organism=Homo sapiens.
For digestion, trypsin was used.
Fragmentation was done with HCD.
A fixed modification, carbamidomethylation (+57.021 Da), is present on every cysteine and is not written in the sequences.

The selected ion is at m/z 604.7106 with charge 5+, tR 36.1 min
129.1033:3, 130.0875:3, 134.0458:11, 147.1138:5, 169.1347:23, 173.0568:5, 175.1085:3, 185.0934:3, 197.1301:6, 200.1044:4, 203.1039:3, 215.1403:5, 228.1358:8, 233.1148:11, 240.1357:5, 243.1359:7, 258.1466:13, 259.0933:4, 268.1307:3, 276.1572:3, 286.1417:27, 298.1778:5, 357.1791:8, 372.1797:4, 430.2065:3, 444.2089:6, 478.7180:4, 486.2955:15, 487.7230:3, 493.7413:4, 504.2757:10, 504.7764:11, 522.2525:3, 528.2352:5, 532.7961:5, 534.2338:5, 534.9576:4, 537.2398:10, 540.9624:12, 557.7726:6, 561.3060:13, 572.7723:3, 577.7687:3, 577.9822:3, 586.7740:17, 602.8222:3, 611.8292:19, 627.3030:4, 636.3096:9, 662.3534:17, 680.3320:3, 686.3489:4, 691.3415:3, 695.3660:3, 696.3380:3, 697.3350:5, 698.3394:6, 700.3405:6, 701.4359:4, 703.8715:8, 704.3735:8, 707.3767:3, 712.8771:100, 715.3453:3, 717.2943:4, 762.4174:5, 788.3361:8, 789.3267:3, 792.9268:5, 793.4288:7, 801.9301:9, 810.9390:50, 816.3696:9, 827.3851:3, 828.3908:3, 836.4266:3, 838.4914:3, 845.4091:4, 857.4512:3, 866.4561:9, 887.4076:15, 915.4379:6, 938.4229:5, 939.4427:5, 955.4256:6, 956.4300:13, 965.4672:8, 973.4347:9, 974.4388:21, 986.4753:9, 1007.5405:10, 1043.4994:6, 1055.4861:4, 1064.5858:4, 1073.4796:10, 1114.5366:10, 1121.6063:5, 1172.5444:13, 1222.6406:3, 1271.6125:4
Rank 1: DGLASYNHSQVVQPVTTTGPEHSKPLEK (0.99)
Chemical formula: C131H207N37O45
Precursor error: +3.9 ppm
Intensity explained: 62%
Bonds covered: 18 of 27
From protein: Aryl hydrocarbon receptor nuclear translocator (ARNT, P27540)
Location: 517-544
Species: Homo sapiens
Residues the ladder does not order: D1-G2, Y6-Q10, P20-E21, H22-K24, P25-L26
Assignments:
| m/z | ion |
|---|---|
| 147.1138 | y(1) |
| 276.1572 | y(2) |
| 486.2955 | y(4) |
| 838.4914 | y(7) |
| 1064.5858 | y(9) |
| 532.7961 | y(9) 2+ |
| 1121.6063 | y(10) |
| 561.3060 | y(10) 2+ |
| 1222.6406 | y(11) |
| 611.8292 | y(11) 2+ |
| 662.3534 | y(12) 2+ |
| 712.8771 | y(13) 2+ |
| 762.4174 | y(14) 2+ |
| 810.9390 | y(15) 2+ |
| 540.9624 | y(15) 3+ |
| 173.0568 | b(2) |
| 286.1417 | b(3) |
| 357.1791 | b(4) |
| 444.2089 | b(5) |
| 1073.4796 | b(10) |
| 537.2398 | b(10) 2+ |
| 1172.5444 | b(11) |
| 586.7740 | b(11) 2+ |
| 1271.6125 | b(12) |
| 636.3096 | b(12) 2+ |
| 700.3405 | b(13) 2+ |
| 129.1033 | y(1)-H2O |
| 130.0875 | y(1)-NH3 |
| 602.8222 | y(11)-H2O 2+ |
| 703.8715 | y(13)-H2O 2+ |
| 801.9301 | y(15)-H2O 2+ |
| 866.4561 | y(16)-NH3 2+ |
| 268.1307 | b(3)-H2O |
| 528.2352 | b(10)-H2O 2+ |
| 577.7687 | b(11)-H2O 2+ |
| 627.3030 | b(12)-H2O 2+ |
| 258.1466 | a(3) |
| 169.1347 | int. PV-CO |
| 175.1085 | int. TT-CO |
| 185.0934 | int. TT-H2O |
| 197.1301 | int. PV |
| 203.1039 | int. TT |
| 215.1403 | int. LE-CO |
| 228.1358 | int. QV |
| 243.1359 | int. LE |
| 298.1778 | int. PVT |
| 704.3735 | y(13)-H2O 2+ isotope |